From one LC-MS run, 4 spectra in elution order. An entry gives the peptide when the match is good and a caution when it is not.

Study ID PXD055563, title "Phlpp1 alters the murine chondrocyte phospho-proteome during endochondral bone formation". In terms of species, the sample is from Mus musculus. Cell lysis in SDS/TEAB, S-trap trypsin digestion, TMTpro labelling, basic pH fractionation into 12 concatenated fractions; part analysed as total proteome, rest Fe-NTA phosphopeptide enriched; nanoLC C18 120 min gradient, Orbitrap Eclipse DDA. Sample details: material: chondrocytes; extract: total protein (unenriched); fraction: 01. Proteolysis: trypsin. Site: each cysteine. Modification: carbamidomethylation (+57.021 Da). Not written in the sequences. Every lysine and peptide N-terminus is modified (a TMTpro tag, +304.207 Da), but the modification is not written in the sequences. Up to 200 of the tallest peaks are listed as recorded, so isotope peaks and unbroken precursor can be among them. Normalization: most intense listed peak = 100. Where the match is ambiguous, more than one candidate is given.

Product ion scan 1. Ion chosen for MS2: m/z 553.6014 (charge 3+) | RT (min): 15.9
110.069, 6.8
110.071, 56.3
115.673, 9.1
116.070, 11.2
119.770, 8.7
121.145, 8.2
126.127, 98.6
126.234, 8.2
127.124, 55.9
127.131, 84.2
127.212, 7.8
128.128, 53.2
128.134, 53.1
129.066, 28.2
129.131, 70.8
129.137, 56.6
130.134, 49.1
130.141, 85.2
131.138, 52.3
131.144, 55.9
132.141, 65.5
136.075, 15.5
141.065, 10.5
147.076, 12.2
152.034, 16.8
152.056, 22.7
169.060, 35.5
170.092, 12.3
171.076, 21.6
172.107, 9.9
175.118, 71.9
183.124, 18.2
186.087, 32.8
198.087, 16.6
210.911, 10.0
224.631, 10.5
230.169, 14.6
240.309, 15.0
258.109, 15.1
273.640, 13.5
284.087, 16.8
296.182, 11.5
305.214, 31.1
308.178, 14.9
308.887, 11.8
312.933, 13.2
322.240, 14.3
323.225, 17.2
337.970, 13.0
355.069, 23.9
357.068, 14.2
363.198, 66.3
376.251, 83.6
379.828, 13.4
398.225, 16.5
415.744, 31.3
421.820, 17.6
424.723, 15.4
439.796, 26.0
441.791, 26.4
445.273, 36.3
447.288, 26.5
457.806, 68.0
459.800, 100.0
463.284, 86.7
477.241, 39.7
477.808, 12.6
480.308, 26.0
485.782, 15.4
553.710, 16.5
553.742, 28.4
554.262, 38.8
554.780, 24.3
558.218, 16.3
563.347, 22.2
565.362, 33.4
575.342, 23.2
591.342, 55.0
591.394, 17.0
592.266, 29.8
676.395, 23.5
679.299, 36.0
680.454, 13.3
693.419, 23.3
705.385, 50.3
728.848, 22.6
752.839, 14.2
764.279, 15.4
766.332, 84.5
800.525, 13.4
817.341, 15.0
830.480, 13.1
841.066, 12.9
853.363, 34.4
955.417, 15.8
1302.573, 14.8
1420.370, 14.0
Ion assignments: reporter ion (126.127) | reporter ion (127.124) | reporter ion (127.131) | reporter ion (128.128) | reporter ion (128.134) | reporter ion (129.131) | reporter ion (129.137) | reporter ion (130.134) | reporter ion (130.141) | reporter ion (131.138) | reporter ion (131.144) | reporter ion (132.141) | y1 (175.118) | whole tag (305.214) | y3 (363.198) | b1 (376.251) | b2-18 (445.273) | b2 (463.284) | y4 (477.241) | a3 (563.347) | b3 (591.342) | y5 (592.266) | y6 (679.299) | b4 (705.385) | y7 (766.332) | y8 (853.363)
Peptide: ASQNTSSSN(deam)NSTR
Probability: 0.90
Next best: ASQNTSSSNN(deam)STR, 0.10
Calculated monoisotopic mass: 1657.7828 Da; Protein match: Zinc finger RNA-binding protein (Zfr, O88532); Order taken from the database: S11-T12

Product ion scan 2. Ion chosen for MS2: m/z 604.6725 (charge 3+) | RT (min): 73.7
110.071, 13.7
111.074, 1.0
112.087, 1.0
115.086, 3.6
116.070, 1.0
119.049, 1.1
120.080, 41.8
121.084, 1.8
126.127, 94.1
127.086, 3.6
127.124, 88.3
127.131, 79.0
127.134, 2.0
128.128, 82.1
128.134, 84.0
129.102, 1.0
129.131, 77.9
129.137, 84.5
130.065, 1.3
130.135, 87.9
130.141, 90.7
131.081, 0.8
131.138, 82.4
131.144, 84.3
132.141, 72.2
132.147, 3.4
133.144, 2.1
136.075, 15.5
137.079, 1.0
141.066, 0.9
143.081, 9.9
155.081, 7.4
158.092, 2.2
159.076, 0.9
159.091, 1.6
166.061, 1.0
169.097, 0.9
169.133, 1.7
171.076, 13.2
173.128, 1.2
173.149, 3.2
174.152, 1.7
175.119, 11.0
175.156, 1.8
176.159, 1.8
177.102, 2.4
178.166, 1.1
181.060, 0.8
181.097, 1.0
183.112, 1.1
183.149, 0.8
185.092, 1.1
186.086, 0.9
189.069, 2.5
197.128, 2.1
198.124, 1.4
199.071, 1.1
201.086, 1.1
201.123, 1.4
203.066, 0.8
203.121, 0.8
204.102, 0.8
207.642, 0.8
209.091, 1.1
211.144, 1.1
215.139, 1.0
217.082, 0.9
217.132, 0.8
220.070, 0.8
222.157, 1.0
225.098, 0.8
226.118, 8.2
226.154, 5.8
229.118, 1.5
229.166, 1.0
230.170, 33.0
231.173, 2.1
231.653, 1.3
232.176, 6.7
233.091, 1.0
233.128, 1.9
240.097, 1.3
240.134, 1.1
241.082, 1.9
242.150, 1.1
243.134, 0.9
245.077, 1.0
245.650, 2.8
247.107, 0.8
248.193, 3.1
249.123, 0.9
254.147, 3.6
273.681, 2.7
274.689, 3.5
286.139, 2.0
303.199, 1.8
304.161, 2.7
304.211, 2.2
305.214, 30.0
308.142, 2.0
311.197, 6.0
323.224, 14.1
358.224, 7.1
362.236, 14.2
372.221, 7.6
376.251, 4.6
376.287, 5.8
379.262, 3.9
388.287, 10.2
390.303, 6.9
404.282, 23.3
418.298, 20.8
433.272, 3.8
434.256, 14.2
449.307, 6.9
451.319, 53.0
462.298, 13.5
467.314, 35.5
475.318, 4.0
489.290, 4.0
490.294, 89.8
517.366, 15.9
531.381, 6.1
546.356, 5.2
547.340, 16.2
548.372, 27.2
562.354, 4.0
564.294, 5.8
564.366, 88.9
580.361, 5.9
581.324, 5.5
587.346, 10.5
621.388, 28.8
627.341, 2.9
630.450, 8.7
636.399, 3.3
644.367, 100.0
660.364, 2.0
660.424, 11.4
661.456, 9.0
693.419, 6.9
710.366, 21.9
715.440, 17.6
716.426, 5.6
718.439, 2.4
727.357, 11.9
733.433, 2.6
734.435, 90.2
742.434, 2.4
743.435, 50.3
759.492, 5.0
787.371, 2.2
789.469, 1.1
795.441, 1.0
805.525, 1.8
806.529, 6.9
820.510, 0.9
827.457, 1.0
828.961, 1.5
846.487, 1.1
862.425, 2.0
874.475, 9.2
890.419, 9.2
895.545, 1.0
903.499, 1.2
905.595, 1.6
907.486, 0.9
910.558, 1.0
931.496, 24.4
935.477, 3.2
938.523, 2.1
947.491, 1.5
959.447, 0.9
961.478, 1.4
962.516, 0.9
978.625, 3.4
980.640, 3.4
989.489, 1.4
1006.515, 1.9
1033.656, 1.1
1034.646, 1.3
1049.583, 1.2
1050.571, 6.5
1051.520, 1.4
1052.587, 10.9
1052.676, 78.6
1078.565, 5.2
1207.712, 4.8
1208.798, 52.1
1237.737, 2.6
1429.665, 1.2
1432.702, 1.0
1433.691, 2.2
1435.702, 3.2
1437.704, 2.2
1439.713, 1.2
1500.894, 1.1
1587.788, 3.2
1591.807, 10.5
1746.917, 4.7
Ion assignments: imm. F (120.080) | imm. F M+1 (121.084) | reporter ion (126.127) | int. PG-28 (127.086) | reporter ion (127.124) | reporter ion (127.131) | reporter ion (127.134) | reporter ion (128.128) | reporter ion (128.134) | reporter ion (129.131) | reporter ion (129.137) | reporter ion (130.135) | reporter ion (130.141) | reporter ion (131.138) | reporter ion (131.144) | reporter ion (132.141) | reporter ion (132.147) | reporter ion (133.144) | int. P(ox)G-28 (143.081) | int. PG (155.081) | int. P(ox)G (171.076) | int. MG (189.069) | int. QP-28 (198.124) | int. QP (226.118) | int. PGV (254.147) | whole tag (305.214) | y3(2+) (311.197) | b1 (362.236) | y1 (451.319) | a2 (462.298) | b2 (490.294) | y2-18 (546.356) | y2-17 (547.340) | y2 (564.366) | b3 (587.346) | y3 (621.388) | b4-17 (627.341) | b4 (644.367) | a5 (715.440) | y4-18 (716.426) | y4 (734.435) | b5 (743.435) | a6 (846.487) | b6 (874.475) | a7 (903.499) | b7 (931.496) | y6 (938.523) | a8 (1050.571) | b8 (1078.565)
Peptide: GQPGVMGFP(ox)GP(ox)K
Probability: 0.75
Next best: -

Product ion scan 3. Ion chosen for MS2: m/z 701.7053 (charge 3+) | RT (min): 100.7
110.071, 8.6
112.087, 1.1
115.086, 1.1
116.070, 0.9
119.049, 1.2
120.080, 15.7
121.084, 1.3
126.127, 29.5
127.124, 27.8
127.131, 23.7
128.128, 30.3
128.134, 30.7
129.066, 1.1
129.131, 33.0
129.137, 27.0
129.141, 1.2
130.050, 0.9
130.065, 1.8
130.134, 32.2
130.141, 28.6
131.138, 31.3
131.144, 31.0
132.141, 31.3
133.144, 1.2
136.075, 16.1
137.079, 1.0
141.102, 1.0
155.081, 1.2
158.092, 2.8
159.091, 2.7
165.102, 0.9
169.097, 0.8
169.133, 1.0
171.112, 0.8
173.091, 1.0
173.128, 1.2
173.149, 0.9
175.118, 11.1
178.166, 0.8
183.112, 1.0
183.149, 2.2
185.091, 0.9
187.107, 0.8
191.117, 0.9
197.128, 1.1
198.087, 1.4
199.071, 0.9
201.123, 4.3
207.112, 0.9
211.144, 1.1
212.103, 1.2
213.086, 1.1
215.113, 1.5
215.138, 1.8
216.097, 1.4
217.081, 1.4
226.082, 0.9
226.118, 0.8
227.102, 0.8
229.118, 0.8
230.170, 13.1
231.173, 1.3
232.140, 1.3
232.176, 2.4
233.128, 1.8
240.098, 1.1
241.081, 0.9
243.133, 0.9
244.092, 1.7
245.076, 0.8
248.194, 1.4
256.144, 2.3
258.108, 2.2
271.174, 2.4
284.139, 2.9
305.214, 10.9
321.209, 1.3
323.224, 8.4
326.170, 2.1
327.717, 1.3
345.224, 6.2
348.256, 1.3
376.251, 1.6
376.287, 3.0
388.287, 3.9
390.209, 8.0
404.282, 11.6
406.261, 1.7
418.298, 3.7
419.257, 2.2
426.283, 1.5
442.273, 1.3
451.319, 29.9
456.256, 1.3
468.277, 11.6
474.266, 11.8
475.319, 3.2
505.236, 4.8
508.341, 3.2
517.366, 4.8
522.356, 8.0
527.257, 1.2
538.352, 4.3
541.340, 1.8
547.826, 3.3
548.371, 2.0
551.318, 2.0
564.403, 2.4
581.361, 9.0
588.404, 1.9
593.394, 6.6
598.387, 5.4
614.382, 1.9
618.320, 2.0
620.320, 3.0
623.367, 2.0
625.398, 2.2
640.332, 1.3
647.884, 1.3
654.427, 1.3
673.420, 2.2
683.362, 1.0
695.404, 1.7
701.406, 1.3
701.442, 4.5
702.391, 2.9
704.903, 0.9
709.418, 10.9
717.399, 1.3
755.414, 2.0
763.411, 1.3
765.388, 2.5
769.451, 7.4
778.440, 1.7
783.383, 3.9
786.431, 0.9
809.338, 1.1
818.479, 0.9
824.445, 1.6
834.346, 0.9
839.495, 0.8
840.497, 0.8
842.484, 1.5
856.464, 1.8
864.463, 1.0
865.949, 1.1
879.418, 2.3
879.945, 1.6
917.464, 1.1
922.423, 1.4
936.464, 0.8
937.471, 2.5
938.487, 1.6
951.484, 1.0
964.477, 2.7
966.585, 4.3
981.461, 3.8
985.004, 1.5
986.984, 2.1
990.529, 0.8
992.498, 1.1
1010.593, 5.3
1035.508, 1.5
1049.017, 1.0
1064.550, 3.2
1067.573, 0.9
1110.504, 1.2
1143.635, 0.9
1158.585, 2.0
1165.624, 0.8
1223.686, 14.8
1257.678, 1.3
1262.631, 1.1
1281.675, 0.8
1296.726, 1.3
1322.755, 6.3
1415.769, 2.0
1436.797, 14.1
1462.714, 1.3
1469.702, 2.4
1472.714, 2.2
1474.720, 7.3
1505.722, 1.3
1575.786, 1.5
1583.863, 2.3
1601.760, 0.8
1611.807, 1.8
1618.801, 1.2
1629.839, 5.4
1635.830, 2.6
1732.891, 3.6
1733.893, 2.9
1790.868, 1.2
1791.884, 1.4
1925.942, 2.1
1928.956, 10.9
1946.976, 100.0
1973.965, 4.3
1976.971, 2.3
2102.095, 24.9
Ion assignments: imm. R-17 (112.087) | reporter ion (126.127) | reporter ion (127.124) | reporter ion (127.131) | reporter ion (128.128) | reporter ion (128.134) | reporter ion (129.131) | reporter ion (129.137) | reporter ion (129.141) | reporter ion (130.134) | reporter ion (130.141) | reporter ion (131.138) | reporter ion (131.144) | reporter ion (132.141) | reporter ion (133.144) | imm. Y (136.075) | imm. Y M+1 (137.079) | y1-17 (158.092) | y1 (175.118) | y2-17 (215.113) | y2 (232.140) | whole tag (305.214) | y3 (345.224) | y4-18 (456.256) | b1 (468.277) | y4 (474.266) | b2 (581.361) | y11(2+) (640.332) | b3 (695.404) | y7-17 (809.338) | b4 (824.445) | y8-17 (922.423) | b5 (938.487) | y9-17 (1035.508) | y10 (1165.624) | y11-17 (1262.631) | y13-17 (1505.722) | y14-17 (1618.801) | b11 (1629.839) | y14 (1635.830)
Peptide: YINENLIINTDELGR plus a sodium ion in place of a proton (+21.982 Da), site not determined
Probability: 0.75
Next best: -

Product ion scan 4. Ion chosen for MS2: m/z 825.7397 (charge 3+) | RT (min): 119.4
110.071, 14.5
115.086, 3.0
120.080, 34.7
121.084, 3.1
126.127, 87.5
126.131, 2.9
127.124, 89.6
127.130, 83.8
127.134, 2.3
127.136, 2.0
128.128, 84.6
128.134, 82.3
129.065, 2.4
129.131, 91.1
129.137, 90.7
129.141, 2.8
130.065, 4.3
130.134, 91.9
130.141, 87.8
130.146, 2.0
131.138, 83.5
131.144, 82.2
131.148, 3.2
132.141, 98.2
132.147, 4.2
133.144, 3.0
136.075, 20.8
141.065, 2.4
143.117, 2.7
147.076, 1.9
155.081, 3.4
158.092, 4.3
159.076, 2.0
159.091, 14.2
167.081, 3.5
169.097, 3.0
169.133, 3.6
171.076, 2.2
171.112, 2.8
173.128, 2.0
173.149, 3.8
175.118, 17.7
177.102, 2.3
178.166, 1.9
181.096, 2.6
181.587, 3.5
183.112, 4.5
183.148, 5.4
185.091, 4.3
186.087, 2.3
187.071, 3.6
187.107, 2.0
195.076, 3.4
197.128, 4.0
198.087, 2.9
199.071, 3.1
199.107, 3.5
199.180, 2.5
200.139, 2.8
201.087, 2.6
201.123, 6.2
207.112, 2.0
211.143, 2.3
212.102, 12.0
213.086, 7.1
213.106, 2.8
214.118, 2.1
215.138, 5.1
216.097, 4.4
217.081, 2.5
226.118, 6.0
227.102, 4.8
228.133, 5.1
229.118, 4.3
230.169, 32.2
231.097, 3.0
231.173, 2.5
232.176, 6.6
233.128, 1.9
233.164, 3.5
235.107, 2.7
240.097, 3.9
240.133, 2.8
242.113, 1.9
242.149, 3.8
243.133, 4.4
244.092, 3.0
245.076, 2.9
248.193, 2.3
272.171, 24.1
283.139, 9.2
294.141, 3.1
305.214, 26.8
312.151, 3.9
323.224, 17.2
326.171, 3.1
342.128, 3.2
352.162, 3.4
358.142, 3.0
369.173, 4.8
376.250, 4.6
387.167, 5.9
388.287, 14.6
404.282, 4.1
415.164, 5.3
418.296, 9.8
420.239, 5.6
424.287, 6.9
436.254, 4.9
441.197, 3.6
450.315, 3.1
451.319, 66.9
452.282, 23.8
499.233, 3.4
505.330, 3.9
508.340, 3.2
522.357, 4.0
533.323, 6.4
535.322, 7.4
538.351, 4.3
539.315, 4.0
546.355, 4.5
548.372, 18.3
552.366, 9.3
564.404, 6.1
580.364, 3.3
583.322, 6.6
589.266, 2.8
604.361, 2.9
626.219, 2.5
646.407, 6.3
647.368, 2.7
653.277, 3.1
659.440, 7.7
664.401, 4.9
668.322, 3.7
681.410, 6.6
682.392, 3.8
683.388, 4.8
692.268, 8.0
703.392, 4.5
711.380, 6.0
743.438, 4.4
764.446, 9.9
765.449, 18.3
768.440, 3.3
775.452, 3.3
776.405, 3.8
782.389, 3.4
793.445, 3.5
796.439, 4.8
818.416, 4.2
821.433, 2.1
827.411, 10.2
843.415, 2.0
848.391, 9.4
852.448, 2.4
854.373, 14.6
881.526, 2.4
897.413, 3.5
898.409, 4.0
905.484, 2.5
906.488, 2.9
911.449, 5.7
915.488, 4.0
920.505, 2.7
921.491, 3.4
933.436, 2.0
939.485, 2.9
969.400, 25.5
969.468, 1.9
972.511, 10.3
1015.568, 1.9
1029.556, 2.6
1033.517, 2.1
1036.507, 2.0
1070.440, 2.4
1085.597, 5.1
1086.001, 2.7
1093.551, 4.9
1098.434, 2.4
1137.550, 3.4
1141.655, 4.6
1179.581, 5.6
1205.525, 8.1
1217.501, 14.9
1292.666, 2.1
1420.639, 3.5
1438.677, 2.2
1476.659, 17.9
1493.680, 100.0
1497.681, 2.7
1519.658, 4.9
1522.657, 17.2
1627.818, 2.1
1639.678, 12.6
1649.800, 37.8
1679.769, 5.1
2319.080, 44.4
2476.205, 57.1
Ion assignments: imm. F (120.080) | imm. F M+1 (121.084) | reporter ion (126.127) | reporter ion (126.131) | reporter ion (127.124) | reporter ion (127.130) | reporter ion (127.134) | reporter ion (127.136) | reporter ion (128.128) | reporter ion (128.134) | reporter ion (129.131) | reporter ion (129.137) | reporter ion (129.141) | reporter ion (130.134) | reporter ion (130.141) | reporter ion (130.146) | reporter ion (131.138) | reporter ion (131.144) | reporter ion (131.148) | reporter ion (132.141) | reporter ion (132.147) | reporter ion (133.144) | whole tag (305.214) | a1 (424.287) | y1 (451.319) | b1 (452.282) | y2 (552.366) | b2 (583.322) | y3 (681.410) | a3 (683.388) | b3 (711.380) | y4 (796.439) | b7 (1205.525) | y11 (1649.800) | b11 (1679.769)
Peptide: FMQDPMEIFVDDETK and a sodium ion in place of a proton (+21.982 Da), position not fixed by the fragments
Probability: 0.90
Next best: -
Protein match: Spliceosome RNA helicase Ddx39b (Ddx39b, Q9Z1N5)